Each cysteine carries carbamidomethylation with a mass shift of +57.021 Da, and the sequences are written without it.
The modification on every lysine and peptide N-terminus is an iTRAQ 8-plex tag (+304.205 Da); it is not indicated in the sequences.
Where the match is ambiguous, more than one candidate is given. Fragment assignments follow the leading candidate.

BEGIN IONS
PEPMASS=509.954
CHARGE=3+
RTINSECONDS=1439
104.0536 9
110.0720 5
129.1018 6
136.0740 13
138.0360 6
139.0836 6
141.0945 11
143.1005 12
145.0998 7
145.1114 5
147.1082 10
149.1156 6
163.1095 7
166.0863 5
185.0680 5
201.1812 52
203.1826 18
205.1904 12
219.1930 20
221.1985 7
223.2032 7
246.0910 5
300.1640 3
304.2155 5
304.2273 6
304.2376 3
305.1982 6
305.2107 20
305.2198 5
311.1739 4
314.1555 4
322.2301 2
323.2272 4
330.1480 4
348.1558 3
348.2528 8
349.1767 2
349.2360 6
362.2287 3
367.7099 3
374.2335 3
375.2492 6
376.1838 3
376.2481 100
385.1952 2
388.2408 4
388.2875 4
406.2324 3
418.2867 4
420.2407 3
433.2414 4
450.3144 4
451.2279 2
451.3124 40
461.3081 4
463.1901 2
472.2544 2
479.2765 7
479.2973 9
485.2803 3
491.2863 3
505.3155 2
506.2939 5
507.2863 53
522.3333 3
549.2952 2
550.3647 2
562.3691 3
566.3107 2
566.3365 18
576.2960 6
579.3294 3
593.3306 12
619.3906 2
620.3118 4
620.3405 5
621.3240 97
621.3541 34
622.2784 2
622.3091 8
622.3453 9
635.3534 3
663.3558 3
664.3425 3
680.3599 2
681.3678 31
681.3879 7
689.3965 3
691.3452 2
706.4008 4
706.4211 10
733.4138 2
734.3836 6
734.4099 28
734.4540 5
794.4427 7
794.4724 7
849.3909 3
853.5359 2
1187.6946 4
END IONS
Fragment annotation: M immonium = 104.0536 | internal-MN = 246.0910 | cleaved tag = 305.2107 | a(1) = 348.2528 | b(1) = 376.2481 | y(1) = 451.3124 | internal-MNLL = 472.2544 | a(2) = 479.2973 | b(2) = 507.2863 | y(2) = 566.3365 | a(3) = 593.3306 | b(3) = 621.3240 | y(3)-H2O = 663.3558 | y(3)-NH3 = 664.3425 | y(3) = 681.3678 | a(4) = 706.4211 | b(4) = 734.4099 | y(4) = 794.4427
Matches:
1. AMNLLDDK | 99%
PTMs: only the fixed ones; Molecular formula: C52[13C]14H114N16[15N]2O20S; Backbone bonds with an ion: 7 of 7; Measured neutral mass: 1526.840 Da; Order taken from the database: none

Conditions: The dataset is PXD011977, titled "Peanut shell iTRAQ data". The sample derives from Arachis hypogaea. Conditions of this sample: run type: fraction series; material: shell; extract: high-pH reversed-phase peptide fraction; itraq channels: mixed treatment conditions. Proteins were cut into peptides with trypsin. Measurements were performed with TripleTOF 5600 as the instrument.